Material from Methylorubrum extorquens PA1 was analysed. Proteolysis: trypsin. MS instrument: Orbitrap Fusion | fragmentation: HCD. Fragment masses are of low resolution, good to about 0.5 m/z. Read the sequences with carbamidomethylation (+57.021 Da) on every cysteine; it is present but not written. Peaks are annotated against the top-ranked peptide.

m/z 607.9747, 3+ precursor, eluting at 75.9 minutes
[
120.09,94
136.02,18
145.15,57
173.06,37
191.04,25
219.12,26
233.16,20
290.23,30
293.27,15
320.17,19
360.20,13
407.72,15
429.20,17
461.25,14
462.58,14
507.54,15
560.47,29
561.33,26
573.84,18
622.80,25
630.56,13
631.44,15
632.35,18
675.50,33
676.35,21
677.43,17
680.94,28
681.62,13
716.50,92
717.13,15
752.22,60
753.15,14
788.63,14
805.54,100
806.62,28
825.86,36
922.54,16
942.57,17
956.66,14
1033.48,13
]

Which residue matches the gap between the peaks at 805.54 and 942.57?
It works out to 137.03, which fits histidine (H) (residue mass 137.06).

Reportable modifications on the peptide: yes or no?
Nope.

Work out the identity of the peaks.
805.54 [y7] | 942.57 [y8] | 507.54 [y9++] | 631.44 [y11++] | 680.94 [y12++] | 716.50 [y13++] | 752.22 [y14++] | 825.86 [y15++] | 173.06 [b2] | 320.17 [b3] | 145.15 [a2] | 120.09 [imm(F)] | 806.62 [y7 M+1]

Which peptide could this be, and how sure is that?
TAFAAVFTAHPTFGMPR
Certainty: 99%

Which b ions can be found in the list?
b2 and b3.